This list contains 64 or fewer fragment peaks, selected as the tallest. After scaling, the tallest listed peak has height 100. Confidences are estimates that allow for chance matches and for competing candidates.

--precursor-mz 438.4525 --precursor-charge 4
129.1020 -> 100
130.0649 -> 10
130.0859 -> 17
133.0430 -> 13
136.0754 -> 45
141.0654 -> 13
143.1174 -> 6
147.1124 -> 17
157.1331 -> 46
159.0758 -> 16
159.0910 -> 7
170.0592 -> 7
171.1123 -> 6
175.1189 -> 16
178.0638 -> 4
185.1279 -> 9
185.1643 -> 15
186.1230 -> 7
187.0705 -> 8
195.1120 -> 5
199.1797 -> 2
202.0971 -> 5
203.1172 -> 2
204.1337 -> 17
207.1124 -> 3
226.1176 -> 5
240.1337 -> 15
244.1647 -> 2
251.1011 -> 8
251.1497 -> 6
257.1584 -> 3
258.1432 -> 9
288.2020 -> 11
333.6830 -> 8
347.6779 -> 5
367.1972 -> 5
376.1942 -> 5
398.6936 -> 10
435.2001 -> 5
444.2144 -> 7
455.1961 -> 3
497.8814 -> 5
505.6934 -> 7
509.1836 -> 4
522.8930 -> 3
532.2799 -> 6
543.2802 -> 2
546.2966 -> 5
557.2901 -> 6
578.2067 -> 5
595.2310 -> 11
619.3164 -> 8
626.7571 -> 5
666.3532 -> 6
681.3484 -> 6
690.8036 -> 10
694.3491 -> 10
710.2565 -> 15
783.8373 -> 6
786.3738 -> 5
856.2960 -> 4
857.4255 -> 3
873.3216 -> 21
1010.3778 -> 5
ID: ALGEKELHYDC(cam)C(cam)QK, 0.99
PTMs: carbamidomethylation on C11 and carbamidomethylation on C12; Chemical formula: C73H115N21O25S2; Cleavages seen: 9 of 13; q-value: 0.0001; Order not fixed by the main ion series: A1-L2, G3-E4, E6-L7, C12-Q13
Fragment matches:
y1	147.1124
y3	435.2001
y4	595.2310
y5	710.2565
y6	873.3216
y7	1010.3778
y7^2+	505.6934
y9^2+	626.7571
y10^2+	690.8036
y12^2+	783.8373
y12^3+	522.8930
b2	185.1279
y1-H2O	129.1020
y1-NH3	130.0859
y2-H2O	257.1584
y2-NH3	258.1432
y4-NH3	578.2067
y6-NH3	856.2960
a2	157.1331
Imm-C(cam)	133.0430
Imm-Y	136.0754

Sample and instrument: Proteolysis: trypsin.